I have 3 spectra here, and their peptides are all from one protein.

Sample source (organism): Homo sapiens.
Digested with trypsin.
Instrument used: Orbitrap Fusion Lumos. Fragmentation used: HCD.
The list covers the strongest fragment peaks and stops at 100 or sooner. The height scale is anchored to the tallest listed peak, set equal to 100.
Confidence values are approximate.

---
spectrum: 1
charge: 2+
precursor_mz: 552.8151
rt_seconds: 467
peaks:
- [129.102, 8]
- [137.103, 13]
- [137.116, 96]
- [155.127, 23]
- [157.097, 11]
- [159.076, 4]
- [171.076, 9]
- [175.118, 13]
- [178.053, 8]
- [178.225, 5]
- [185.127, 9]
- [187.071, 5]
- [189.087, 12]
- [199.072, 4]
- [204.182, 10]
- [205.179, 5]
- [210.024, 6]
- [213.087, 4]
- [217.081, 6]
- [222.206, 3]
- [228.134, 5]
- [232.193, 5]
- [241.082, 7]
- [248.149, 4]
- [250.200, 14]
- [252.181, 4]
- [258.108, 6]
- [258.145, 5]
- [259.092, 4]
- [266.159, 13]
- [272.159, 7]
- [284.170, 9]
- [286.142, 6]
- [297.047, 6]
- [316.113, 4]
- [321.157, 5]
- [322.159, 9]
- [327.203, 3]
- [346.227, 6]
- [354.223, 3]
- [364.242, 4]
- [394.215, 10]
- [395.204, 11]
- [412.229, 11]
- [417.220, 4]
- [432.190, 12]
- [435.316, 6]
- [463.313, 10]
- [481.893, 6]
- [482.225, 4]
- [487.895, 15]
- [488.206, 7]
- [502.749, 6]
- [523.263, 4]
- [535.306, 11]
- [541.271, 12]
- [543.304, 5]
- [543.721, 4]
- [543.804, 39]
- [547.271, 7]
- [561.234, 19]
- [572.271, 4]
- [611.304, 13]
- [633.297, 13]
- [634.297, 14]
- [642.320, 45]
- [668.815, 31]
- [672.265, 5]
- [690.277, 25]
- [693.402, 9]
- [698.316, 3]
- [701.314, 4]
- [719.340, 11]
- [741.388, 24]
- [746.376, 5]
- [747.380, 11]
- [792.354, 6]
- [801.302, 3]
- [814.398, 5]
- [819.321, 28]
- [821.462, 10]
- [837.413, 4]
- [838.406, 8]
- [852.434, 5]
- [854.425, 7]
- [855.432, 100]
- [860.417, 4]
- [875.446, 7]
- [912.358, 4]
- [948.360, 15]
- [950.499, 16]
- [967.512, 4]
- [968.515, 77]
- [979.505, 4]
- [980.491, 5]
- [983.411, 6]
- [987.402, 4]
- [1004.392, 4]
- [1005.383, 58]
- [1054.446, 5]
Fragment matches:
- 155.127: y1
- 284.170: y2
- 412.229: y3
- 541.271: y4
- 642.320: y5
- 741.388: y6
- 855.432: y7
- 968.515: y8
- 250.200: b2
- 364.242: b3
- 463.313: b4
- 693.402: b6
- 821.462: b7
- 950.499: b8
- 137.116: y1-H2O
- 266.159: y2-H2O
- 394.215: y3-H2O
- 395.204: y3-NH3
- 523.263: y4-H2O
- 837.413: y7-H2O
- 838.406: y7-NH3
- 232.193: b2-H2O
- 222.206: a2
- 435.316: a4
- 327.203: int LNV
Candidate sequences: {"K(+8)LNVTEQEK(+8)": 0.99}

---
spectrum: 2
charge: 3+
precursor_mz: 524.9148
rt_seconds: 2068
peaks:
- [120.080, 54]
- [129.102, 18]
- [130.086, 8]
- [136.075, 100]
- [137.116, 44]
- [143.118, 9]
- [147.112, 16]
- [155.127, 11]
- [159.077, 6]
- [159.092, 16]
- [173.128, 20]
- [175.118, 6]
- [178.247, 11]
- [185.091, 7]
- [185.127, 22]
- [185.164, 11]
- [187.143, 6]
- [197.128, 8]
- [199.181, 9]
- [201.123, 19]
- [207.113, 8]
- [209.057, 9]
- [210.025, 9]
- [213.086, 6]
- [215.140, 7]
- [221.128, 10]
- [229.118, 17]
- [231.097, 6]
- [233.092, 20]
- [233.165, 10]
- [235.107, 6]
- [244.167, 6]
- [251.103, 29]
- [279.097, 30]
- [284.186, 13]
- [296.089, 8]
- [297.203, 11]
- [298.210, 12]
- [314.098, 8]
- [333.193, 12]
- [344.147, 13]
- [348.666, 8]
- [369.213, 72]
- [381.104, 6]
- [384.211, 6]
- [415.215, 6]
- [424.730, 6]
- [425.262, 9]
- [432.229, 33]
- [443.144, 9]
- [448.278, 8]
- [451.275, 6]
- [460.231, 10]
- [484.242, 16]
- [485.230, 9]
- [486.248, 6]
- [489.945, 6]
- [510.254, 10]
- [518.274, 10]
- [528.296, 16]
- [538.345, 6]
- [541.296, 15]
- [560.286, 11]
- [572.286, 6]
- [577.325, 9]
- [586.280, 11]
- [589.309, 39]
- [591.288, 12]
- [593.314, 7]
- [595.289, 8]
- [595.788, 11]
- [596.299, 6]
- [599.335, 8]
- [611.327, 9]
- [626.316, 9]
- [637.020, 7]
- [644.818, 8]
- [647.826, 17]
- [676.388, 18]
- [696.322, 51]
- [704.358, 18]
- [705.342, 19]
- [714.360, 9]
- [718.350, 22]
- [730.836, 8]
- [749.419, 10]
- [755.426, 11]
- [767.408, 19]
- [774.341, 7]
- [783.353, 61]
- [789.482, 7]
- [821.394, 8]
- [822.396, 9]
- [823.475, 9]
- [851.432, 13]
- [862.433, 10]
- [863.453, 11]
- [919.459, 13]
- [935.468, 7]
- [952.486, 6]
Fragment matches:
- 185.127: y1
- 369.213: y3
- 484.242: y4
- 696.322: y6
- 348.666: y6(2+)
- 783.353: y7
- 919.459: y8
- 460.231: y8(2+)
- 591.288: y10(2+)
- 647.826: y11(2+)
- 705.342: y12(2+)
- 279.097: b2
- 251.103: a2
- 344.147: int DLD
- 486.248: int DFK(+8)S
- 120.080: Imm-F
- 136.075: Imm-Y
Candidate sequences: {"YDLDFK(+8)SPDDPSR(+10)": 0.99}

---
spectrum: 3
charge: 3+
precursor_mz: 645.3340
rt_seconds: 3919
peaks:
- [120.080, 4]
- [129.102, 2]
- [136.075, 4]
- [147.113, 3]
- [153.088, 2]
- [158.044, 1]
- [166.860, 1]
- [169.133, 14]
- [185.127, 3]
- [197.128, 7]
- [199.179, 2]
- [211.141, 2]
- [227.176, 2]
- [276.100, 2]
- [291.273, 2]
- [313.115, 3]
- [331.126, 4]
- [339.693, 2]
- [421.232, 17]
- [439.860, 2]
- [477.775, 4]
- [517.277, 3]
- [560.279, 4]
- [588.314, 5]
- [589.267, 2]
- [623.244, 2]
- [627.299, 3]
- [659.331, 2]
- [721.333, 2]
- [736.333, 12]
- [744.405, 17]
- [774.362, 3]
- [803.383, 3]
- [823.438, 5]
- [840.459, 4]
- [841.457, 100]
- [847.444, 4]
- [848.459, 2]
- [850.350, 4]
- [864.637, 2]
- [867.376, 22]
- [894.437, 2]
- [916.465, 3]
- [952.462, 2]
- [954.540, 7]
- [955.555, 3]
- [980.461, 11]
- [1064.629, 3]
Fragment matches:
- 517.277: y4
- 588.314: y5
- 744.405: y7
- 841.457: y8
- 421.232: y8(2+)
- 954.540: y9
- 477.775: y9(2+)
- 185.127: b2
- 589.267: b5
- 736.333: b6
- 867.376: b7
- 980.461: b8
- 803.383: b7-CH4SO
- 850.350: b7-NH3
- 916.465: b8-CH4SO
- 952.462: a8
- 169.133: int PV-CO
- 197.128: int PV
- 199.179: int IL-CO
- 227.176: int IL
- 276.100: int M(ox)Q
- 120.080: Imm-F
Candidate sequences: {"LAM(ox)QEFMILPVGAANFR(+10)": 0.99}

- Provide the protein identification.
  Alpha-enolase (ENO1, P06733).

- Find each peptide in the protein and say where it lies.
  KLNVTEQEK (81-89), LAMQEFMILPVGAANFR (163-179), YDLDFKSPDDPSR (257-269).

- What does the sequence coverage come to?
  9% coverage, from 39 of 434 residues.